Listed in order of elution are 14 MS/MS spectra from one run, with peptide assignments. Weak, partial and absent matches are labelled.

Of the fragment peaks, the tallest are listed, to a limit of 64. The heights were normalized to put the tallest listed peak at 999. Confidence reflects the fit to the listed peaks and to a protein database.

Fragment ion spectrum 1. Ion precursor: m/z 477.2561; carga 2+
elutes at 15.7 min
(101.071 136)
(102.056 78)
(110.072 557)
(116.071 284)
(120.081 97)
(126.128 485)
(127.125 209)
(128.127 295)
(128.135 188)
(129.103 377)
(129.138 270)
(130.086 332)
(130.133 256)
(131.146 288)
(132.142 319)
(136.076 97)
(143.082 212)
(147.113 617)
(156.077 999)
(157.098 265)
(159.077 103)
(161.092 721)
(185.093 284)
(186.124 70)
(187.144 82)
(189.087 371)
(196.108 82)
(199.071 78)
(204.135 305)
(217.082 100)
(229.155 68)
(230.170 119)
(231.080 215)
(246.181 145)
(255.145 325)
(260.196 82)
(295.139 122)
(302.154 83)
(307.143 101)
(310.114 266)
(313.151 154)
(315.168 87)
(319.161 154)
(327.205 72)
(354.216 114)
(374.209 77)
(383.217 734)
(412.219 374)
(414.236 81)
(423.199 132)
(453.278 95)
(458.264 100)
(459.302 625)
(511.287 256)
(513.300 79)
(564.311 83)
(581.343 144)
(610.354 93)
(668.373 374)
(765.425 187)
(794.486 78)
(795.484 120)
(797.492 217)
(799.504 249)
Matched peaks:
156.077,y1 +H
255.145,y2 +V
354.216,y3 +V
453.278,y4 +V
581.343,y5 +Q
668.373,y6 +S
765.425,y7 +P
383.217,y7^2
189.087,b2 +TS
564.311,y5-NH3
374.209,y7-H2O^2
161.092,a2
295.139,int PSQ-H2O
313.151,int PSQ
315.168,int SQV
327.205,int QVV
412.219,int PSQV
414.236,int SQVV
511.287,int PSQVV
610.354,int PSQVVV
101.071,imm(Q)
110.072,imm(H)
ID: TSPSQVVVH [0.99]
Modified residues: none
Intensity explained: 42%
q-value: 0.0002

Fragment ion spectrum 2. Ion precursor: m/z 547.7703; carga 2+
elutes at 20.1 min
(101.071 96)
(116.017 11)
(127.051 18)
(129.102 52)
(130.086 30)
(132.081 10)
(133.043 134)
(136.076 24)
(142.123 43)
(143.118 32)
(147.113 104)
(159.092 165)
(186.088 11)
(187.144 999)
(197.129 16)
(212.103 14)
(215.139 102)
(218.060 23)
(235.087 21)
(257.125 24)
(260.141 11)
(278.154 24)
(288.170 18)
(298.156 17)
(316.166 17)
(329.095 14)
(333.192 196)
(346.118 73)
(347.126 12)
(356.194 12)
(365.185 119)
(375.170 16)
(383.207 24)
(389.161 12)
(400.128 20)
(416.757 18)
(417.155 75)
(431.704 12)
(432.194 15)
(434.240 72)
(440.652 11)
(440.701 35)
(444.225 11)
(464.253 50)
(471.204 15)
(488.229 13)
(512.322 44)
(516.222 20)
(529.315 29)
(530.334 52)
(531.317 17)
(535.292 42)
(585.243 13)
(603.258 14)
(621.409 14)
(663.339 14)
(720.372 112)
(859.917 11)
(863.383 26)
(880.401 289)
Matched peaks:
147.113,y1 +K
278.154,y2 +M
365.185,y3 +S
464.253,y4 +V
535.292,y5 +A
720.372,y7 +GQ
880.401,y8 +C(cam)
440.701,y8^2
215.139,b2 +TI
375.170,b3 +C(cam)
432.194,b4 +G
129.102,y1-H2O
130.086,y1-NH3
260.141,y2-H2O
863.383,y8-NH3
431.704,y8-H2O^2
197.129,b2-H2O
187.144,a2
186.088,int GQ
218.060,int C(cam)G
257.125,int GQA
346.118,int C(cam)GQ
356.194,int GQAV
417.155,int C(cam)GQA
101.071,imm(Q)
133.043,imm(C(cam))
ID: TIC(cam)GQAVSMK [0.99]
Modified residues: carbamidomethylation on C3
Intensity explained: 71%
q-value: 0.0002

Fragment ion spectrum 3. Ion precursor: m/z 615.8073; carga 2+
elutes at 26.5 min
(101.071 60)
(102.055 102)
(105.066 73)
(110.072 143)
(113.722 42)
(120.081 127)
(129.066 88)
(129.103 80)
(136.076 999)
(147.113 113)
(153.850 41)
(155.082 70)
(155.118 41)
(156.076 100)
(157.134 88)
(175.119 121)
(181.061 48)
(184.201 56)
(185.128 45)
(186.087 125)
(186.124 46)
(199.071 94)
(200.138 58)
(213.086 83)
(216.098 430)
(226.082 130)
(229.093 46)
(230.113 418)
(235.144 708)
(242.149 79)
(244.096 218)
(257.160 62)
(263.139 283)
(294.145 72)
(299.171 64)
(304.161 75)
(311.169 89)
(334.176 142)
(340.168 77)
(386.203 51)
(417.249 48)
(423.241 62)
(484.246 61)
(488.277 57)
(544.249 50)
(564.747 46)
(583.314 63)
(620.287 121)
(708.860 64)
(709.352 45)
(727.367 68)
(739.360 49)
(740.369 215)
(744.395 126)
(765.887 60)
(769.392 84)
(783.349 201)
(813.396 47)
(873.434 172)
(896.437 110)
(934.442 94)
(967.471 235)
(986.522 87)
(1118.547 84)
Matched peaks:
175.119,y1 +R
304.161,y2 +E
417.249,y3 +L
488.277,y4 +A
744.395,y6 +QQ
873.434,y7 +E
986.522,y8 +I
244.096,b2 +EN
727.367,y6-NH3
226.082,b2-H2O
102.055,a1
216.098,a2
101.071,imm(Q)
ID: ENIEQQALER isolated at M+1 [0.90]
Modified residues: none
Intensity explained: 21%
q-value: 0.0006

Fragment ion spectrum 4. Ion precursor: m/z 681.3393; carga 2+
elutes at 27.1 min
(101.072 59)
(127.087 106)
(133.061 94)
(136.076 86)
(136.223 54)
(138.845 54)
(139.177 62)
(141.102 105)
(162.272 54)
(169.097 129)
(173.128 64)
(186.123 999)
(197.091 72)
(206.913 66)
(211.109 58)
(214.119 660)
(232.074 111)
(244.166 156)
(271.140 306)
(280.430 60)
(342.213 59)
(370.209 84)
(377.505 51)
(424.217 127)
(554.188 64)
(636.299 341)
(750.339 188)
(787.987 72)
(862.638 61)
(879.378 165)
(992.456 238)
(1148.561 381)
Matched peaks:
424.217,y4
636.299,y6 +PD
750.339,y7 +N
879.378,y8 +E
992.456,y9 +I
1148.561,y11 +GV
214.119,b2 +NV
271.140,b3 +G
370.209,b4 +V
197.091,b2-NH3
186.123,a2
342.213,a4
136.076,imm(Y)
ID: NVGVIENPDGYGK [0.99]
Modified residues: none
Intensity explained: 71%
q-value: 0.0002

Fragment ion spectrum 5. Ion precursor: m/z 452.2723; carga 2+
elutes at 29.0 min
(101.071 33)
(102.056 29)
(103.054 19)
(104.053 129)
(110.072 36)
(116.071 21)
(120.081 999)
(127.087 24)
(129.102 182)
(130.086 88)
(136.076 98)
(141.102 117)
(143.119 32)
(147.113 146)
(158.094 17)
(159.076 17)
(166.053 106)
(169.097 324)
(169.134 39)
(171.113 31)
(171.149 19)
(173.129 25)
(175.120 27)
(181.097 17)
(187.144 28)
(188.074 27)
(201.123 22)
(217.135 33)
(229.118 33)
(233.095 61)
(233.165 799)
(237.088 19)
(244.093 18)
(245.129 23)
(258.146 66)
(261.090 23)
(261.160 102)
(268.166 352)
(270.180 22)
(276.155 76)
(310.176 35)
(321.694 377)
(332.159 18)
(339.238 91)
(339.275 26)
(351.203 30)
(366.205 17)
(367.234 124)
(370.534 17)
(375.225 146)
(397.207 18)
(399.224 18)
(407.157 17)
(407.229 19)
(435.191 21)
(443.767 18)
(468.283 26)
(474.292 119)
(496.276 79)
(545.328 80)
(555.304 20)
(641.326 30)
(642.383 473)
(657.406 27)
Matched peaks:
147.113,y1 +K
276.155,y2 +E
375.225,y3 +V
474.292,y4 +V
545.328,y5 +A
642.383,y6 +P
321.694,y6^2
261.160,b2 +FI
129.102,y1-H2O
130.086,y1-NH3
258.146,y2-H2O
233.165,a2
141.102,int PA-CO
143.119,int AV-CO
169.097,int PA
171.113,int AV
201.123,int VE-CO
229.118,int VE
268.166,int PAV
270.180,int AVV
367.234,int PAVV
399.224,int AVVE
496.276,int PAVVE
102.056,imm(E)
120.081,imm(F)
ID: FIPAVVEK isolated at M+1 [0.99]
Modified residues: none
Intensity explained: 79%
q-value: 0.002

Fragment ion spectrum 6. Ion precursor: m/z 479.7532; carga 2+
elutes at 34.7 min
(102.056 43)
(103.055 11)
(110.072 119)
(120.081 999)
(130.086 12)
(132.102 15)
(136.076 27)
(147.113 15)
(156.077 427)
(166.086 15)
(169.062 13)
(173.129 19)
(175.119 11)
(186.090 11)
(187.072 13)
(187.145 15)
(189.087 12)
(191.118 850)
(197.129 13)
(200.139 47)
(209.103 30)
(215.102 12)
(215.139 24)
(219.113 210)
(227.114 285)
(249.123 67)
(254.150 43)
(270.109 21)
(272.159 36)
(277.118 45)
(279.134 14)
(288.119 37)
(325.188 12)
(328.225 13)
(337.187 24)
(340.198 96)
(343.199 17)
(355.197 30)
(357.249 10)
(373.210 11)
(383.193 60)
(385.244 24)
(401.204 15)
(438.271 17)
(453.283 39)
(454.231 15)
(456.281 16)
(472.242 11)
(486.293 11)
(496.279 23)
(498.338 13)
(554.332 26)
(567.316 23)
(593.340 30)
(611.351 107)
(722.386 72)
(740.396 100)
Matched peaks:
156.077,y1 +H
227.114,y2 +A
340.198,y3 +L
453.283,y4 +L
554.332,y5 +T
611.351,y6 +G
740.396,y7 +E
219.113,b2 +AF
209.103,y2-H2O
593.340,y6-H2O
722.386,y7-H2O
191.118,a2
169.062,int EG-H2O
187.072,int EG
187.145,int TL-CO
197.129,int TL-H2O
215.139,int TL
249.123,int FE-CO
254.150,int GTL-H2O
270.109,int EGT-H2O
272.159,int GTL
277.118,int FE
288.119,int EGT
328.225,int TLL
385.244,int GTLL
401.204,int EGTL
102.056,imm(E)
110.072,imm(H)
120.081,imm(F)
ID: AFEGTLLAH [0.99]
Modified residues: none
Intensity explained: 88%
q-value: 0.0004

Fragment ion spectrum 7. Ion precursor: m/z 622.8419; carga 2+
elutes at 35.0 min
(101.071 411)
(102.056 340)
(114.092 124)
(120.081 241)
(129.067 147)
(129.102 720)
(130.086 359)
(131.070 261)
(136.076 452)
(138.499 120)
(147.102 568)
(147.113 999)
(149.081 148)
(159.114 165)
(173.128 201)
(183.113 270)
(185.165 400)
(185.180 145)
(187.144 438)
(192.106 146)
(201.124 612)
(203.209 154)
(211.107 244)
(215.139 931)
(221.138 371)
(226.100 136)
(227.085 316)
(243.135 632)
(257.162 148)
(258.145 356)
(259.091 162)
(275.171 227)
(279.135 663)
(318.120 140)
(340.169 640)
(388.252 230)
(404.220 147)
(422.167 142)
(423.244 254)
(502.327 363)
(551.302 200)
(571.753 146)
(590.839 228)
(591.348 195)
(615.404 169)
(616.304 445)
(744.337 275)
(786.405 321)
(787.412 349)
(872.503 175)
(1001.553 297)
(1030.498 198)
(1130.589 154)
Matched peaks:
147.113,y1 +K
502.327,y4 +EII
615.404,y5 +I
872.503,y7 +EQ
1001.553,y8 +E
1130.589,y9 +E
243.135,b2 +IE
129.102,y1-H2O
130.086,y1-NH3
215.139,a2
101.071,imm(Q)
102.056,imm(E)
ID: IEEEQIEIIK isolated at M+1 [0.99]
Modified residues: none
Intensity explained: 33%
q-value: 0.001

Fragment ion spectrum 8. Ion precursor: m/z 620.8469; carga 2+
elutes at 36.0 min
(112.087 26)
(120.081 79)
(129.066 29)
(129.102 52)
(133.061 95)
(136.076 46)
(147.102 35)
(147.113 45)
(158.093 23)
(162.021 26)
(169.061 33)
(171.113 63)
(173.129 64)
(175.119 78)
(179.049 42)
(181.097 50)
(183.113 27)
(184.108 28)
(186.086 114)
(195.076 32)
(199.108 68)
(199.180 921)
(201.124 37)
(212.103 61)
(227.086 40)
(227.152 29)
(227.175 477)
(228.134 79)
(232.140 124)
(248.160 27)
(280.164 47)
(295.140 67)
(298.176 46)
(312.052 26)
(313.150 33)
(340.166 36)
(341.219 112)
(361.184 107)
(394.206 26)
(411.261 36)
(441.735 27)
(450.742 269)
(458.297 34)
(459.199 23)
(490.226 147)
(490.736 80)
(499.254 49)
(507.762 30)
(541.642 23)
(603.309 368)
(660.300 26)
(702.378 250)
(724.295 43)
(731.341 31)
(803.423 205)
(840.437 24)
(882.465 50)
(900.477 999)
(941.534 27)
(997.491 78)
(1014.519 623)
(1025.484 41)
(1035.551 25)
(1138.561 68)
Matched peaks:
175.119,y1 +R
232.140,y2 +G
361.184,y3 +E
490.226,y4 +E
603.309,y5 +L
702.378,y6 +V
803.423,y7 +T
900.477,y8 +P
450.742,y8^2
1014.519,y9 +N
507.762,y9^2
227.175,b2 +II
341.219,b3 +N
158.093,y1-NH3
882.465,y8-H2O
441.735,y8-H2O^2
997.491,y9-NH3
499.254,y9-NH3^2
199.180,a2
171.113,int PT-CO
173.129,int TV-CO
181.097,int PT-H2O
183.113,int TV-H2O
184.108,int NP-CO
199.108,int PT
201.124,int TV
212.103,int NP
228.134,int IN
280.164,int PTV-H2O
295.140,int NPT-H2O
298.176,int PTV
313.150,int NPT
411.261,int PTVL
112.087,imm(R-NH3)
ID: IINPTVLEEGR [0.99]
Modified residues: none
Intensity explained: 82%
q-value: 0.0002

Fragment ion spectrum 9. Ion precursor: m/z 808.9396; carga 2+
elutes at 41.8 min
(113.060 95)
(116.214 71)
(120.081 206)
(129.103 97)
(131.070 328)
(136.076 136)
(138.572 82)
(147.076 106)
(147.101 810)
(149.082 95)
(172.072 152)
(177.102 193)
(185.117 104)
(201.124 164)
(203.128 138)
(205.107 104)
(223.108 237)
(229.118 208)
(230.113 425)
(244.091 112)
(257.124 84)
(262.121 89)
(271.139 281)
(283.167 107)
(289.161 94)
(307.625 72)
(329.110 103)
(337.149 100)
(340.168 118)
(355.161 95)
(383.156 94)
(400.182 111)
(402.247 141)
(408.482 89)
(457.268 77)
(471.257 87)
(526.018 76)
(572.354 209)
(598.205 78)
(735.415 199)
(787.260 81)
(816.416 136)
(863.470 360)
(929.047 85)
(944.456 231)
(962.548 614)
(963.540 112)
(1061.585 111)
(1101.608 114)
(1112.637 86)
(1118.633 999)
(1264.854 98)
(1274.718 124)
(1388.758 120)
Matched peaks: none
ID: no confident match

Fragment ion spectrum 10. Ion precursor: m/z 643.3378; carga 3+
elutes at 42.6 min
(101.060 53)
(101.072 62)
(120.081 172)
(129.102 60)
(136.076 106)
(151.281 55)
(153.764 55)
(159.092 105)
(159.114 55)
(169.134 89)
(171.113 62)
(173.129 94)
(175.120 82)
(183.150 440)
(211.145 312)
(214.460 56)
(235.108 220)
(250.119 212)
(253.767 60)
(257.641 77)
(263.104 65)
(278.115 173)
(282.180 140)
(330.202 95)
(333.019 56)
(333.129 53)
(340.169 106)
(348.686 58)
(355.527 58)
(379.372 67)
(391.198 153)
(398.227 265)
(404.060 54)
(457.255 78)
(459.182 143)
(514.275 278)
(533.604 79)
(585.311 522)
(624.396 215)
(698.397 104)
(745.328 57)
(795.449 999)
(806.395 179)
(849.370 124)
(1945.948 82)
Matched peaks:
175.120,y1 +R
457.255,y4 +PAN
514.275,y5 +G
257.641,y5^2
585.311,y6 +A
698.397,y7 +L
795.449,y8 +P
398.227,y8^2
278.115,b2 +NY
391.198,b3 +I
849.370,b7
250.119,a2
171.113,int VA
183.150,int IP-CO
211.145,int IP
282.180,int AIP
459.182,int TNQD
101.072,imm(Q)
136.076,imm(Y)
ID: NYITNQDVAIPLAGPANR isolated at M+1 [0.98]
Modified residues: none
Intensity explained: 65%
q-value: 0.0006

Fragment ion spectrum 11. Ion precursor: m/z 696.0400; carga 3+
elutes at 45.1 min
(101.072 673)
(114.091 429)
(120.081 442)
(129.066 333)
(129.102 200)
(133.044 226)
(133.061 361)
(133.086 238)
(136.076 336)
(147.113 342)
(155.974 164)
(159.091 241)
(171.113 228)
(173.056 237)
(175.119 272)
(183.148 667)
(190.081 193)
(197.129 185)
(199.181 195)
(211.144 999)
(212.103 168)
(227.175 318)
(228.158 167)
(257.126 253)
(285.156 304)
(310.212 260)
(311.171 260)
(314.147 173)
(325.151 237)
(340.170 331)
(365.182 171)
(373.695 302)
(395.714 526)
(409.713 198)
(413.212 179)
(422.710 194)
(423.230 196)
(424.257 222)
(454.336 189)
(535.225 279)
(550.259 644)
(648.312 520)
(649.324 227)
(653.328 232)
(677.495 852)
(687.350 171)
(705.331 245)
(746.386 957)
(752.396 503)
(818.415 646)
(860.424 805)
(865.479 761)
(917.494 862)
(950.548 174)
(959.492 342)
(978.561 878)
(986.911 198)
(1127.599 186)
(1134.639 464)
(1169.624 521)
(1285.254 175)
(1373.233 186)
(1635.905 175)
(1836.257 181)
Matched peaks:
147.113,y1 +K
365.182,y2 +W(diox)
550.259,y4 +NA
649.324,y5 +V
746.386,y6 +P
373.695,y6^2
860.424,y7 +N
959.492,y8 +V
1169.624,y10 +PL
171.113,b2 +VA
705.331,b7
818.415,b8 +I
409.713,b8^2
917.494,b9 +V
129.102,y1-H2O
285.156,int VNA
310.212,int IVP
311.171,int VNP
424.257,int PLVN
535.225,int PGHNE
648.312,int PGHNEI
159.091,imm(W)
ID: VAPGHNEIVPLVNPVNAW(diox)K [0.90]
Modified residues: dioxidation on W18
Intensity explained: 39%
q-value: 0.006

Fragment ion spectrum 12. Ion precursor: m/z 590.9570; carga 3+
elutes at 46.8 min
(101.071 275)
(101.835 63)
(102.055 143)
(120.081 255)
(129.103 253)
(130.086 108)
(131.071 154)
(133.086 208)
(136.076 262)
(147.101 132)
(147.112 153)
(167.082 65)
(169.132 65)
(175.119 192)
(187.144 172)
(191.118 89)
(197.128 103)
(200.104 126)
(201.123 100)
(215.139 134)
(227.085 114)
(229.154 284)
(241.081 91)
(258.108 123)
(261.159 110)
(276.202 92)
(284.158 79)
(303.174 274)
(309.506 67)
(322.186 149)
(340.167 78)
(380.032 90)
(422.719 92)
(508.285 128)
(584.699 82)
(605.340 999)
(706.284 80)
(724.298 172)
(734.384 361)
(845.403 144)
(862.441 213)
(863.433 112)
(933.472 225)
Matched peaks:
175.119,y1 +R
322.186,y2 +F
508.285,y4 +SV
605.340,y5 +P
303.174,y5^2
734.384,y6 +E
862.441,y7 +Q
933.472,y8 +A
724.298,b7
422.719,y7-H2O^2
706.284,b7-H2O
200.104,int AQ
258.108,int QE
284.158,int PSV
101.071,imm(Q)
102.055,imm(E)
120.081,imm(F)
136.076,imm(Y)
ID: ADM(ox)GIGYLAQEPSVFR isolated at M+1 [0.99]
Modified residues: oxidation on M3
Intensity explained: 58%
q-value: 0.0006

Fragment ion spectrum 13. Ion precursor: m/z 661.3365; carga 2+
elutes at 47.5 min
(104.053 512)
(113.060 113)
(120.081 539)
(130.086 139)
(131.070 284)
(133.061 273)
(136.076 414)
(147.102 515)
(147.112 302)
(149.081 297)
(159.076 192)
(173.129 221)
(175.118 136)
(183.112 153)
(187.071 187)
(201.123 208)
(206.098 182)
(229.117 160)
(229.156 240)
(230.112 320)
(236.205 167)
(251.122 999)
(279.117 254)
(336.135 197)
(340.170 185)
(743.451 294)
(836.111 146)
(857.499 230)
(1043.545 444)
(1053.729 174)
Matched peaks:
147.112,y1 +K
743.451,y6
857.499,y7 +N
1043.545,y9 +GE
279.117,b2 +MF
336.135,b3 +G
130.086,y1-NH3
251.122,a2
159.076,int GE-CO
187.071,int GE
104.053,imm(M)
120.081,imm(F)
ID: MFGENPIC(cam)IIK [0.99]
Modified residues: carbamidomethylation on C8
Intensity explained: 51%
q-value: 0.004

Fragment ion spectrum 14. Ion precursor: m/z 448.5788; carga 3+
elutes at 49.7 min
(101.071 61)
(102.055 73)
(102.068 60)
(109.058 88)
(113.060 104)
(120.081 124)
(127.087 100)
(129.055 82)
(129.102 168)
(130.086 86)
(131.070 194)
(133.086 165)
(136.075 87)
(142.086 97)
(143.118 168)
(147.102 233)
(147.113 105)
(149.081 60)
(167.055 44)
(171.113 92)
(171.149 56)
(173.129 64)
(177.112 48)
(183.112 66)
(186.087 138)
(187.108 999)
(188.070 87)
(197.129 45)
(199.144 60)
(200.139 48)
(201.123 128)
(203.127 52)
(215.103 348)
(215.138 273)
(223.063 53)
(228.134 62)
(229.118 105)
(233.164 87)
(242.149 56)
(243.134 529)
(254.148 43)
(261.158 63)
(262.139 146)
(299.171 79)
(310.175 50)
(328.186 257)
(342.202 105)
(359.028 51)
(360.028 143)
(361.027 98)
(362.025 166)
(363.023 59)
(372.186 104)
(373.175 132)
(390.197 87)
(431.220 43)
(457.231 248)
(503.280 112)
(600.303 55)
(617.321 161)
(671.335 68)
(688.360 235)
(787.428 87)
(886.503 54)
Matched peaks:
147.113,y1 +K
262.139,y2 +D
390.197,y3 +Q
503.280,y4 +L
617.321,y5 +N
688.360,y6 +A
787.428,y7 +V
886.503,y8 +V
215.103,b2 +DV
328.186,b3 +L
457.231,b4 +E
129.102,y1-H2O
130.086,y1-NH3
372.186,y3-H2O
373.175,y3-NH3
600.303,y5-NH3
671.335,y6-NH3
310.175,b3-H2O
187.108,a2
143.118,int VA-CO
171.113,int VA
171.149,int VV-CO
186.087,int AN
199.144,int VV
200.139,int NL-CO
201.123,int EV-CO
215.138,int LE-CO
228.134,int NL
229.118,int EV
242.149,int LQ
243.134,int LE
299.171,int ANL
342.202,int VLE
101.071,imm(Q)
102.055,imm(E)
ID: DVLEVVANLQDK isolated at M+1 [0.99]
Modified residues: none
Intensity explained: 68%
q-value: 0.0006

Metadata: The digesting enzyme was trypsin. Spectra were acquired by HCD fragmentation; the instrument was Q Exactive HF.